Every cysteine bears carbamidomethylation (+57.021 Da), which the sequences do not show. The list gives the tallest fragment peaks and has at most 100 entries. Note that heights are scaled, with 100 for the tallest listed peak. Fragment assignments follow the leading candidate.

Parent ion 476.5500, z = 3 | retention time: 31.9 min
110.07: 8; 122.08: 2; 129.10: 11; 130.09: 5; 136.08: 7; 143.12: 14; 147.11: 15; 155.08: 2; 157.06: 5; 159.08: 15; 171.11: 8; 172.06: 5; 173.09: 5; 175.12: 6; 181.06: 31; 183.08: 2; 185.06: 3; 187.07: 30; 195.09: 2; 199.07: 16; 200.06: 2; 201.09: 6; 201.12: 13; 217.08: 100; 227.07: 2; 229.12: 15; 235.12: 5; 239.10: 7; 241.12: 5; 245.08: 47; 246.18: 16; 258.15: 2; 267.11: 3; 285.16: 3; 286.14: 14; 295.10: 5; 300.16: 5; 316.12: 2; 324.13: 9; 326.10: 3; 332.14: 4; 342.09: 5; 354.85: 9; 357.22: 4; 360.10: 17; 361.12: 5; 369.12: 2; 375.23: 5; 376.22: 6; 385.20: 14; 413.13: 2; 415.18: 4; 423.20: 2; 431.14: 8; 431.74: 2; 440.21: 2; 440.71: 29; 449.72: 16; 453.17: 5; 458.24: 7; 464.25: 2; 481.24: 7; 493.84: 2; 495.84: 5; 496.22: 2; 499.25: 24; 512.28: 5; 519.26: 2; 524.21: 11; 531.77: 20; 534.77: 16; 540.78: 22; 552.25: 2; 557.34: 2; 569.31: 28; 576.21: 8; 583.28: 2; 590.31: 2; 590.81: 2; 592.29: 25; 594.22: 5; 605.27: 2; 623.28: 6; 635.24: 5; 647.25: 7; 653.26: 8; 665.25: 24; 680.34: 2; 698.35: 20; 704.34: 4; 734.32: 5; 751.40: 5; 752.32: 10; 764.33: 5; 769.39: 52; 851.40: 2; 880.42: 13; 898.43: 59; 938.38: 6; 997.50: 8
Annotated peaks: 110.07 is immonium H; 129.10 is y1-H2O; 130.09 is y1-NH3; 143.12 is int AV-CO; 147.11 is y1; 159.08 is int DA-CO; 171.11 is int AV; 173.09 is int EA-CO; 183.08 is int EA-H2O; 187.07 is int DA; 195.09 is int GH; 201.09 is int EA; 201.12 is int VE-CO; 217.08 is a2; 227.07 is b2-H2O; 229.12 is int VE; 245.08 is b2; 246.18 is y2; 267.11 is int HE; 285.16 is y5^2+; 286.14 is int DAV; 300.16 is int AVE; 316.12 is int EDA; 324.13 is int EGH; 342.09 is b3-H2O; 357.22 is y3-H2O; 360.10 is b3; 375.23 is y3; 385.20 is y7^2+; 413.13 is b4-H2O; 415.18 is int EDAV; 423.20 is int GHEV; 431.14 is b4; 440.71 is y8-H2O^2+; 449.72 is y8^2+; 453.17 is int EGHE; 499.25 is y9^2+; 512.28 is y4; 534.77 is y10^2+; 569.31 is y5; 583.28 is y11-H2O^2+; 592.29 is y11^2+; 680.34 is y6-H2O; 698.35 is y6; 769.39 is y7; 880.42 is y8-H2O; 898.43 is y8; 997.50 is y9
Best candidate: DEDAVEAEGHEVK, probability 0.99
Modifications: none; Calculated mass: 1426.6212 Da; Error: +4.9 ppm; Explained intensity: 69%; Bonds covered: 11 of 12; From protein: Serine/threonine-protein phosphatase 4 regulatory subunit 2 (PPP4R2, Q9NY27); Taxon: Homo sapiens; Observed mass: 1426.628 Da; Order not fixed by the main ion series: D1-E2

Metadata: organism=Homo sapiens. The peptide ions were fragmented by HCD.